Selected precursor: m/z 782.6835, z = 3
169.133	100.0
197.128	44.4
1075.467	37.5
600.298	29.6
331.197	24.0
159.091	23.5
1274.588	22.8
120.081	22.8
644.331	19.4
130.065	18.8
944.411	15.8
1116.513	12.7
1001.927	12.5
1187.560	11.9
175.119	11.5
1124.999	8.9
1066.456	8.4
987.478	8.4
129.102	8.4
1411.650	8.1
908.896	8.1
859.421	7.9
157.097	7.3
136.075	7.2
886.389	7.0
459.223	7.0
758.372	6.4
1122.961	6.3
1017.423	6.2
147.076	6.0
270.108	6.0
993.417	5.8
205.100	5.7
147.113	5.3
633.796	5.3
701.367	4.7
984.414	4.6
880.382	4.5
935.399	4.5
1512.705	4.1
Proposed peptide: PVFDAGSC[Carbamidomethyl]THSAEQTNPWWR [confident]
Modified residues: carbamidomethylation on C8; Calculated mass: 2345.0284 Da; Precursor mass error: +0.1 ppm; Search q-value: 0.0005; Protein: Fucose binding lectin (B5AXH0); Measured neutral mass: 2345.029 Da
Marked peaks:
175.119,y1
644.331,y4
758.372,y5
859.421,y6
987.478,y7
1116.513,y8
1187.560,y9
1274.588,y10
1411.650,y11
1512.705,y12
880.382,y14^2
908.896,y15^2
944.411,y16^2
1001.927,y17^2
1075.467,y18^2
1124.999,y19^2
197.128,b2
459.223,b4
935.399,b9
993.417,b18^2
1066.456,y18-H2O^2
984.414,b18-H2O^2
169.133,a2
120.081,imm(F)
159.091,imm(W)

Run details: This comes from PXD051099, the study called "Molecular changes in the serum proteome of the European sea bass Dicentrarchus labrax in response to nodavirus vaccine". The sample analysed here came from Dicentrarchus labrax. Peptides were produced with trypsin as the protease. The instrument in this experiment was Orbitrap Exploris 480.